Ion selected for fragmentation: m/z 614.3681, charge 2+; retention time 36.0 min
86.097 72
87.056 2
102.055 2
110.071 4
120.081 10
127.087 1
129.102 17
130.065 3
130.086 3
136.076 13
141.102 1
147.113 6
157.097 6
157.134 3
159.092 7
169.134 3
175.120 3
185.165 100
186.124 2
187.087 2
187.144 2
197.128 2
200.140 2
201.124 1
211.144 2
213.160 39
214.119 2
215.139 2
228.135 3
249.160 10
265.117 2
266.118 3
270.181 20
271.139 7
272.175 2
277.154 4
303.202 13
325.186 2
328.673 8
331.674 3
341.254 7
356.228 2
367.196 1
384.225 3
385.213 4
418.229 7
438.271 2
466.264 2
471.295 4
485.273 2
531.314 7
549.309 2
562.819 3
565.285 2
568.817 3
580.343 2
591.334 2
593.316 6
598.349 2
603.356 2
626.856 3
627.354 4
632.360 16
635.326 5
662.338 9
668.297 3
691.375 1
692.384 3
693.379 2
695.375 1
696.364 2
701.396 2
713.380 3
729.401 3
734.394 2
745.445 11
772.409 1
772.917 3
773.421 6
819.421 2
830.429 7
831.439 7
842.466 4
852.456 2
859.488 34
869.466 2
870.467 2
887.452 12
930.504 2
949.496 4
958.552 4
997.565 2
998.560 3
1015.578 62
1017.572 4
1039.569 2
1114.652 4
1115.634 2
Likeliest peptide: LVGVNLTLDGVK
Match confidence: 99%
Close rivals: none in contention
Elemental formula: C55H98N14O17
Precursor mass error: -1.5 ppm
Matched intensity: 66%
Bonds covered: 10 of 11
Species: Homo sapiens
Neutral mass: 1226.722 Da
Residues the ladder does not order: G10-V11
Fragment matches: [(185.165, "a2"), (86.097, "imm L/I"), (1015.578, "y10"), (213.160, "b2"), (859.488, "y8"), (270.181, "b3"), (129.102, "y1-H2O"), (632.360, "y6"), (303.202, "y3"), (745.445, "y7"), (418.229, "y4"), (531.314, "y5"), (271.139, "int GVN"), (147.113, "y1"), (157.097, "int VG"), (842.466, "y8-NH3"), (1114.652, "y11"), (958.552, "y9"), (384.225, "int GVNL"), (228.135, "int NL"), (130.086, "y1-NH3"), (200.140, "int NL-CO"), (215.139, "int LT"), (466.264, "b5-NH3"), (997.565, "y10-H2O"), (197.128, "int LT-H2O"), (214.119, "int VN"), (87.056, "imm N"), (549.309, "y11-NH3^2+"), (186.124, "int VN-CO"), (187.144, "int LT-CO")]

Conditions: The sample was sourced from Homo sapiens. The sample: run type: fraction series; strain: Hep3B; material: cells; health: hepatocellular carcinoma; method: Q Exactive, data-dependent LC-MS/MS; fraction: fraction 14. The technique used to fragment the peptides was HCD.